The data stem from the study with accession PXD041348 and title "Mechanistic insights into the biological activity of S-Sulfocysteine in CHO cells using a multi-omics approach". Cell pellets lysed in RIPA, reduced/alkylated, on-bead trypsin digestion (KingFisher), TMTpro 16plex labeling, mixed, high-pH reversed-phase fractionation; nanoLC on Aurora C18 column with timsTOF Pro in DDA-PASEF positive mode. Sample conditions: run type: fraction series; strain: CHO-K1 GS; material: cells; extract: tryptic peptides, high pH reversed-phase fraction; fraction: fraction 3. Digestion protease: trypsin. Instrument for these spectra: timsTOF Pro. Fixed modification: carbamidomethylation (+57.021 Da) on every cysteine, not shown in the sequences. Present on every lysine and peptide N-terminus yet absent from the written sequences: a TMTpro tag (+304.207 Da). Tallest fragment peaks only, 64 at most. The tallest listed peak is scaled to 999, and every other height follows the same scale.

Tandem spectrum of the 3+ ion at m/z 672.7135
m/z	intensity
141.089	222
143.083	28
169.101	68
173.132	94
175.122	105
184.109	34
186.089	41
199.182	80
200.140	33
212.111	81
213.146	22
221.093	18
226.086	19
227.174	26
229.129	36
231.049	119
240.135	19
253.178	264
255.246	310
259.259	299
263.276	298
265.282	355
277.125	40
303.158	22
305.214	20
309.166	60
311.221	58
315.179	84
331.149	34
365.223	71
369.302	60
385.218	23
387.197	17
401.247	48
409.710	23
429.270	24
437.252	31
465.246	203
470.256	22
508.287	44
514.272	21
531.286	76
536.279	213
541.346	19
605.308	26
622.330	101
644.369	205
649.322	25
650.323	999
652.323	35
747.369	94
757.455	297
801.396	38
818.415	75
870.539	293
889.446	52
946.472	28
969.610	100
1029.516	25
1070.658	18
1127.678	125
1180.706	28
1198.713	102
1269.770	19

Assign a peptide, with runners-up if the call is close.
* CANPAAGTVILLENLR 99%

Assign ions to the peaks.
143.08 -> internal AA | 175.12 -> y1 | 186.09 -> internal AN | 199.18 -> internal IL-CO | 227.17 -> internal IL | 240.14 -> internal PAA | 305.21 -> intact tag | 385.22 -> y3-NH3 | 437.25 -> a1 | 465.25 -> b1 | 508.29 -> a2 | 531.29 -> y4 | 536.28 -> b2 | 622.33 -> a3 | 644.37 -> y5 | 650.32 -> b3 | 747.37 -> b4 | 757.46 -> y6 | 801.40 -> b5-NH3 | 818.42 -> b5 | 870.54 -> y7 | 889.45 -> b6 | 946.47 -> b7 | 969.61 -> y8 | 1029.52 -> b8-H2O | 1070.66 -> y9 | 1127.68 -> y10 | 1180.71 -> y11-H2O | 1198.71 -> y11 | 1269.77 -> y12

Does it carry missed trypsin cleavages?
Count: 0.

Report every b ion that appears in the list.
b1, b2, b3, b4, b5, b6 and b7.

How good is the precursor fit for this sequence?
Error +1.4 ppm vs. calculated m/z 672.7126.